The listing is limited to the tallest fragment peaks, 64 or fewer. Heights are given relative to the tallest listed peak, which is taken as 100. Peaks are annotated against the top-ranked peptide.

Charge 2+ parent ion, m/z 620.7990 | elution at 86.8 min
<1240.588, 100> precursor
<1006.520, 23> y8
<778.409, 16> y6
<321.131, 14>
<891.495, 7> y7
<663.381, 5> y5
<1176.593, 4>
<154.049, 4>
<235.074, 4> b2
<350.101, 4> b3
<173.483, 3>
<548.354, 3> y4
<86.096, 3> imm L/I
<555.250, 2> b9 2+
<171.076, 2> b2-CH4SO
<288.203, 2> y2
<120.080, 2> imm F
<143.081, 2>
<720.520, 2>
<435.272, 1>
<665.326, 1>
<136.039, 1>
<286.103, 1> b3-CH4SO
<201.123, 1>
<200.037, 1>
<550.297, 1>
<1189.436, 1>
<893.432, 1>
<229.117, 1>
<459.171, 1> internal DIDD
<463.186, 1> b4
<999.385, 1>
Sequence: SM(ox)DIDDFIRL
Confidence in the match: 99%
Mods: oxidation on M2; Explained intensity: 81%; Bond coverage: 7 of 9; Species: Homo sapiens; Neutral mass: 1239.583 Da; Residues the ladder does not order: S1-M2, F7-I8

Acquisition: The sample analysed here came from Homo sapiens. Conditions of this sample: run type: fraction series; strain: SK-N-MC expressing HLA-A*02:01; material: cells; health: Ewing sarcoma; treatment: untreated; extract: HLA class I peptides (bb7.2 immunoprecipitation); fraction: 2. No enzymatic digestion preceded the measurement of these peptides. Measurements were performed with Orbitrap Fusion as the instrument.